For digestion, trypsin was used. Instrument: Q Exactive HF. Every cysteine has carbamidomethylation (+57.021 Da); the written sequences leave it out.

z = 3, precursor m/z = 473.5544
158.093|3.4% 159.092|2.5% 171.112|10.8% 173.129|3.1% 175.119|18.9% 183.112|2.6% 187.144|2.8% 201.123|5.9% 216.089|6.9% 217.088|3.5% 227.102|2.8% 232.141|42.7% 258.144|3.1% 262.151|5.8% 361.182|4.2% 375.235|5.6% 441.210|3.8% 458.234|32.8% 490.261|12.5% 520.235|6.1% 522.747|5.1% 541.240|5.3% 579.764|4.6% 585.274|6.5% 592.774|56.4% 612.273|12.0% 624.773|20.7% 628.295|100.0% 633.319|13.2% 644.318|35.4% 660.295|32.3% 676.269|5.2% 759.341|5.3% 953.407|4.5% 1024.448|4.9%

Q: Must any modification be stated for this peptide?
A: Yes, the peptide has oxidation on M4.

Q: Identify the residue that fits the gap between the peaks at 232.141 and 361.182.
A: A difference of 129.041 is observed; it matches glutamate (E), residue mass 129.043.

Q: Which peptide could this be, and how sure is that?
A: VAGM(+15.99)ERDWPEGR
Confidence in the match: 0.99

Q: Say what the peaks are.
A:
175.119	y1
232.141	y2
361.182	y3
458.234	y4
644.318	y5
759.341	y6
522.747	y8++
624.773	y10++
660.295	y11++
171.112	b2
158.093	y1-NH3
441.210	y4-NH3
592.774	y10-CH4SO++
628.295	y11-CH4SO++
227.102	int(PE)
159.092	immonium W

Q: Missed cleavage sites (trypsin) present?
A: Yes: after R6 (1 in all).

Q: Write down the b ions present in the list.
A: b2.

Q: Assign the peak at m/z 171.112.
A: The peak at m/z 171.112 is assigned to b2, which represents the first 2 residues (VA), charge 1+.